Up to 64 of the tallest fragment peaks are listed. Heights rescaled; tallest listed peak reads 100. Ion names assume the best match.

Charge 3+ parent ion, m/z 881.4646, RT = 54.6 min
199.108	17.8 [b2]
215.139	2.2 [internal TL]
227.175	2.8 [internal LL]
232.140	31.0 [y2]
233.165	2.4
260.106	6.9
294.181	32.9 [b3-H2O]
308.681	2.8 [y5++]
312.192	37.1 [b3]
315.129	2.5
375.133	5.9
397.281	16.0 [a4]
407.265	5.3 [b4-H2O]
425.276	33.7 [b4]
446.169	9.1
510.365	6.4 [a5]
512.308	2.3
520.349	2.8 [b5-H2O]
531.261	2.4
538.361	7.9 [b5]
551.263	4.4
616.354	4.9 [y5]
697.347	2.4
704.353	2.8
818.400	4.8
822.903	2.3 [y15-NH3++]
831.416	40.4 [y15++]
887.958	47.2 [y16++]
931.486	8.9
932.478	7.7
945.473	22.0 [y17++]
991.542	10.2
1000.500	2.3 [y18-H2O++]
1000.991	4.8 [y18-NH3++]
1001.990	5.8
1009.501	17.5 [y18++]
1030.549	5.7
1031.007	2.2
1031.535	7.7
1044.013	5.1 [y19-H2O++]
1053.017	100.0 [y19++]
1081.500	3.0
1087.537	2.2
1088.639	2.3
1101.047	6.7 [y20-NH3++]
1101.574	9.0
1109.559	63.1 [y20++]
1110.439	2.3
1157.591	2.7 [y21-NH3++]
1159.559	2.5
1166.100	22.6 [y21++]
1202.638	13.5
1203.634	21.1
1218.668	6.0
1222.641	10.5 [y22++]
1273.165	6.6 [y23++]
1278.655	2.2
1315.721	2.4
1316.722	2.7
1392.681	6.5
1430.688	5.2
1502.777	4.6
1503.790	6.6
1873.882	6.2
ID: PTLLLSQDLPSLNYTTPGDRLDGR
Match confidence: very high
Chemical formula: C115H188N32O39 | Mass error: +0.3 ppm | Explained intensity: 74% | Bonds covered: 11 of 23 | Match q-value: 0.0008 | Protein: Metalloprotease slr1322 (slr1322, P74002) | Residues: 3-26 | Organism: Synechocystis sp. | Neutral mass: 2641.372 Da | Cleavage: one end was not made by the enzyme

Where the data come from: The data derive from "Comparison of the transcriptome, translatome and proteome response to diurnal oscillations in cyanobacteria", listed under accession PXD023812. Sample from Synechocystis sp. PCC 6803 substr. GT-I. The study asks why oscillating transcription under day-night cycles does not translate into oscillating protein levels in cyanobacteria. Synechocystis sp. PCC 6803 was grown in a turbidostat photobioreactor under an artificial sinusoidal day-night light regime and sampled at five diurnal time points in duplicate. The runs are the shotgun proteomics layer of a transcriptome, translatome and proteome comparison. Proteolytic enzyme: trypsin. Instrument used: Q Exactive HF. Fragmentation used: HCD.